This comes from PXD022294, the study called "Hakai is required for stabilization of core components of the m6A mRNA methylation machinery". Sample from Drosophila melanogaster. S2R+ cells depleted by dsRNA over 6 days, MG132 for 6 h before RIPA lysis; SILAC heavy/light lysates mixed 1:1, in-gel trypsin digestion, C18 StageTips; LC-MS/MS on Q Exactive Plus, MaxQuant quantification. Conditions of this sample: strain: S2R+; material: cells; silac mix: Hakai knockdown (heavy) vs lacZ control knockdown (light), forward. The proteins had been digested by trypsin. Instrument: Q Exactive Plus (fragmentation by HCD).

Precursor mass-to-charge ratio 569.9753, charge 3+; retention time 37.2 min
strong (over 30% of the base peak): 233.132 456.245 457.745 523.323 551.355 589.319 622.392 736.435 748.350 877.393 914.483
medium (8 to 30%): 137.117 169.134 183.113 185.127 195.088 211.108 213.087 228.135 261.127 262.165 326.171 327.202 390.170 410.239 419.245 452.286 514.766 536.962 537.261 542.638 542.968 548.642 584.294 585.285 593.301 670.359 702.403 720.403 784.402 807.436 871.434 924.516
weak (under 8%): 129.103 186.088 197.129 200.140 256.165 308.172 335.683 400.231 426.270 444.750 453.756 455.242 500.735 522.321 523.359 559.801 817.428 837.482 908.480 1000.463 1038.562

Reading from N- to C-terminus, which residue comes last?
R (arginine).

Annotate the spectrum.
y1+ +R[Label:13C(6)15N(4)]	185.127
y2+ +A	256.165
y3+ +A	327.202
y4+ +V	426.270
y5+ +P	523.323
y5++	262.165
y6+ +M[Oxidation]	670.359
y6++	335.683
y7+ +N	784.402
y8+ +S	871.434
b4+	452.286
b5+ +V	551.355
b6+ +A	622.392
b7+ +N	736.435
b8+ +T	837.482
b8++	419.245
b9+ +S	924.516
b10+ +N	1038.562
b11++ +M[Oxidation]	593.301
y7-CH4SO+	720.403
y8-CH4SO+	807.436
y9-CH4SO+	908.480
b8-H2O++	410.239
b9-H2O++	453.756
b11-H2O++	584.294
a5+	523.359
precursor-CH4SO+++	548.642

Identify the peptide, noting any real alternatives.
R[Label:13C(6)15N(4)]TALVANTSNM[Oxidation]PVAAR[Label:13C(6)15N(4)]
ID confidence: 99%

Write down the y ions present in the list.
y1, y2, y3, y4, y5, y6, y7 and y8.